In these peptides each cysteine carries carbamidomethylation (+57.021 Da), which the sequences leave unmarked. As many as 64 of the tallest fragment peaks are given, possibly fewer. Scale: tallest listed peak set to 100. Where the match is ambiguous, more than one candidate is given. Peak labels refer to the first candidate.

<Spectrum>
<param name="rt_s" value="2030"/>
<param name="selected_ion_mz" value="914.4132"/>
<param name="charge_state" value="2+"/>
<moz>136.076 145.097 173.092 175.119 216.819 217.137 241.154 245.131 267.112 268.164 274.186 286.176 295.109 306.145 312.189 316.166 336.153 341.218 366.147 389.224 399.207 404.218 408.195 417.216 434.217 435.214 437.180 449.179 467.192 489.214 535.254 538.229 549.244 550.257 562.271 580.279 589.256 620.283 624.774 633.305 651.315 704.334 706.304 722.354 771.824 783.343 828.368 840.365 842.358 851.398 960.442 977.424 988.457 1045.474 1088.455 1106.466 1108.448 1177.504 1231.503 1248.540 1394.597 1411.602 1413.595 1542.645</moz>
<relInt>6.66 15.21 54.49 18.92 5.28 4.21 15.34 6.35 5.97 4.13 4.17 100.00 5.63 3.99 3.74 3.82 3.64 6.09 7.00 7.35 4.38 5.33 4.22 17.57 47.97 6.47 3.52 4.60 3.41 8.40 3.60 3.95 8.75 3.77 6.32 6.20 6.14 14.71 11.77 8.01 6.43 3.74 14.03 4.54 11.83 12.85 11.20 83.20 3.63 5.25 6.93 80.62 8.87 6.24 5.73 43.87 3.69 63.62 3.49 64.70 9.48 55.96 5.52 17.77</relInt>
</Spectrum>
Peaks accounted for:
| m/z | ion |
|---|---|
| 175.119 | y1 +R |
| 274.186 | y2 +V |
| 434.217 | y3 +C |
| 549.244 | y4 +D |
| 620.283 | y5 +A |
| 783.343 | y6 +Y |
| 840.365 | y7 +G |
| 977.424 | y8 +H |
| 489.214 | y8 2+ |
| 1106.466 | y9 +E |
| 1177.504 | y10 +A |
| 589.256 | y10 2+ |
| 1248.540 | y11 +A |
| 624.774 | y11 2+ |
| 1411.602 | y12 +Y |
| 706.304 | y12 2+ |
| 1542.645 | y13 +M |
| 771.824 | y13 2+ |
| 828.368 | y14 2+ +L |
| 173.092 | b2 +TA |
| 286.176 | b3 +L |
| 417.216 | b4 +M |
| 580.279 | b5 +Y |
| 651.315 | b6 +A |
| 722.354 | b7 +A |
| 851.398 | b8 +E |
| 988.457 | b9 +H |
| 1045.474 | b10 +G |
| 1394.597 | b13 +YAD |
| 1088.455 | y9-H2O |
| 1231.503 | y11-NH3 |
| 268.164 | b3-H2O |
| 399.207 | b4-H2O |
| 562.271 | b5-H2O |
| 633.305 | b6-H2O |
| 145.097 | a2 |
| 389.224 | a4 |
| 217.137 | int(LM-CO) |
| 245.131 | int(LM) |
| 295.109 | int(MY) |
| 306.145 | int(YAA) |
| 316.166 | int(ALM) |
| 366.147 | int(MYA) |
| 408.195 | int(LMY) |
| 136.076 | immonium Y |
Sequences that fit:
1. TALMYAAEHGYADCVR (confident)
Modifications: only the fixed ones; Monoisotopic mass: 1826.8080 Da; Precursor error: +2.1 ppm; Backbone bonds with an ion: 14 of 15; Neutral mass: 1826.812 Da

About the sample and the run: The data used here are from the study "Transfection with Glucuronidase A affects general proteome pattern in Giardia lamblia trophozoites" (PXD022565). Source species: Giardia duodenalis assemblage B. Sample conditions: strain: WBC6; material: trophozoites; genotype: wild type (untransfected); medium: modified TYI-S-33. Protein cleavage by trypsin. Acquisition: HCD on Q Exactive HF.